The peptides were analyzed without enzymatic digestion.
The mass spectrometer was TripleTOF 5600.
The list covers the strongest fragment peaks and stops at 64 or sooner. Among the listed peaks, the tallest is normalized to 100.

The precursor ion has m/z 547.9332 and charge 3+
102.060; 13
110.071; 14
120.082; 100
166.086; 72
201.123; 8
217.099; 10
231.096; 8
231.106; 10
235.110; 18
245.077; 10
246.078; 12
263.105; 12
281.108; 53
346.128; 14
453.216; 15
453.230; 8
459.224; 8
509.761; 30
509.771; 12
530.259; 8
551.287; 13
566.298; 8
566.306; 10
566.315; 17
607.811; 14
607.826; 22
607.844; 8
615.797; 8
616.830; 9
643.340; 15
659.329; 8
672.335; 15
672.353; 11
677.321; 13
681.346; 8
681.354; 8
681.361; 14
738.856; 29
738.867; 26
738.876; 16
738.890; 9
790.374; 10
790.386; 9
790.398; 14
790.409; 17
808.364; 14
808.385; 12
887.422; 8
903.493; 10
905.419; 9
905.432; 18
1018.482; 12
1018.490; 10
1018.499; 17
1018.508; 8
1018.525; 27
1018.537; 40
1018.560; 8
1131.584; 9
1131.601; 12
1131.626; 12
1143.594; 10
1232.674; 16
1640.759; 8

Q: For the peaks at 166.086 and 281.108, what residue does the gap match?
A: A residue mass of 115.027, that of aspartate (D), matches the observed gap of 115.022.

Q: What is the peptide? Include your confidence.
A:
* IPHSHAFIDLTEDF, probability 99%

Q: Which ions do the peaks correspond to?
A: 166.086 y1 +F, 281.108 y2 +D, 643.340 b6, 790.398 b7 +F, 903.493 b8 +I, 1018.508 b9 +D, 509.761 b9(2+), 1131.601 b10 +L, 566.298 b10(2+), 1232.674 b11 +T, 616.830 b11(2+), 681.346 b12(2+) +E, 738.856 b13(2+) +D, 263.105 y2-18, 607.826 b11-18(2+), 672.335 b12-18(2+), 231.096 internal TE, 245.077 internal ED, 346.128 internal TED, 677.321 internal PHSHAF, 110.071 immonium H, 120.082 immonium F

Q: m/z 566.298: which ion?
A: The peak at m/z 566.298 comes from b10(2+), that is, the first 10 residues (IPHSHAFIDL), charge 2+.